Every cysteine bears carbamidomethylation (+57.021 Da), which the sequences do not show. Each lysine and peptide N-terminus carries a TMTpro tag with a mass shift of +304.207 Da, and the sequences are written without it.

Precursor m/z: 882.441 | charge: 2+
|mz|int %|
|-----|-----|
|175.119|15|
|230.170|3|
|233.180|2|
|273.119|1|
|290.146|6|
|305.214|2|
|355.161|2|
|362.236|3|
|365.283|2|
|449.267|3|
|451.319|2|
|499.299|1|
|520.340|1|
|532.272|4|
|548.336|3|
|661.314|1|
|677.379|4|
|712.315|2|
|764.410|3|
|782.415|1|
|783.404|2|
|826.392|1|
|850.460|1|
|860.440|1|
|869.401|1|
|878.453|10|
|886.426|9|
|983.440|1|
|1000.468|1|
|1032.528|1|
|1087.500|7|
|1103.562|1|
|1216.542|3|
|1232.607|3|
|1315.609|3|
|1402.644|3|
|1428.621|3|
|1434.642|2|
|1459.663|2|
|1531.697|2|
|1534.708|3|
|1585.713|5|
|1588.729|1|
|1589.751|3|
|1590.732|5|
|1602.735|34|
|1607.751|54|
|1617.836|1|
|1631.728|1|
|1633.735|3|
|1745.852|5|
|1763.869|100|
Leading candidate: GSVESNPGAEIEDR, probability 99%
Modifications: only the fixed ones | Monoisotopic mass: 1762.8658 Da | Intensity explained: 59% | Bonds covered: 11 of 13 | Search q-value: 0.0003 | Protein: GPALPP motifs-containing protein 1 (GPALPP1, A0A9F5J5S9) | Residues: 126-139 | Taxon: Python bivittatus | Measured neutral mass: 1762.867 Da | Order not shown by the fragments: P7-G8, I11-E12
Assignments:
ion	m/z
y1	175.119
y2-NH3	273.119
y2	290.146
whole tag	305.214
internal PGAE	355.161
b1	362.236
b2	449.267
a3	520.340
y4	532.272
b3	548.336
y5	661.314
b4	677.379
b5	764.410
a6	850.460
b6-H2O	860.440
y8-NH3	869.401
b6	878.453
y8	886.426
y9-NH3	983.440
y9	1000.468
b8	1032.528
y10	1087.500
b9	1103.562
y11	1216.542
b10	1232.607
y12	1315.609
y13	1402.644
b13	1589.751
p	1763.869

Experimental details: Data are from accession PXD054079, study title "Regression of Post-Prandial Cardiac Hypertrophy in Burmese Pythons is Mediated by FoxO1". In terms of species, the sample is from Python bivittatus. Experimental condition: material: heart ventricle tissue; mixed: pooled feeding timepoints (TMT multiplex). The sample was digested using trypsin. Run on Q Exactive HF-X. Fragments with a clear isotope pattern were recalculated as singly charged ions.